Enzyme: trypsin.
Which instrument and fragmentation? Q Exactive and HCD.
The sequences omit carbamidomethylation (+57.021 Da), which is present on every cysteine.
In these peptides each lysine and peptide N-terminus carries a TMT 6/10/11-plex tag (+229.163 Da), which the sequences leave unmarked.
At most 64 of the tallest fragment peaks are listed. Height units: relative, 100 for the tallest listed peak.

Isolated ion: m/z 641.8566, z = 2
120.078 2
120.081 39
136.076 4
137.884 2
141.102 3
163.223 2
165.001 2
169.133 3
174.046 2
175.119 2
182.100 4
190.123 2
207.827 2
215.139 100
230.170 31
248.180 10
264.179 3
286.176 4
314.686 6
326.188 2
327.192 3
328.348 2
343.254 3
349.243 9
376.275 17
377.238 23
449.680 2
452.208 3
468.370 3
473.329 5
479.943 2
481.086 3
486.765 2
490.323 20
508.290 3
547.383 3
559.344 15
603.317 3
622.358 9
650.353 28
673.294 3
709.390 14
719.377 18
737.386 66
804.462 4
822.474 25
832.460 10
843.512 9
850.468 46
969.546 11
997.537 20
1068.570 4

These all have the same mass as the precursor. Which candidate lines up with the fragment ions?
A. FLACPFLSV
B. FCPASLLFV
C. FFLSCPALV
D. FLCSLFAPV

Answer: D
Per candidate, the matched b and y ions number 2 for A, 1 for B, 1 for C and 9 for D.

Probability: 0.99
Fragment matches: 120.08 -> immonium F | 215.14 -> y2 | 230.17 -> intact tag | 286.18 -> y3 | 349.24 -> a1 | 377.24 -> b1 | 490.32 -> b2 | 622.36 -> a3 | 650.35 -> b3 | 709.39 -> a4 | 719.38 -> b4-H2O | 737.39 -> b4 | 822.47 -> a5 | 832.46 -> b5-H2O | 850.47 -> b5 | 969.55 -> a6 | 997.54 -> b6 | 1068.57 -> b7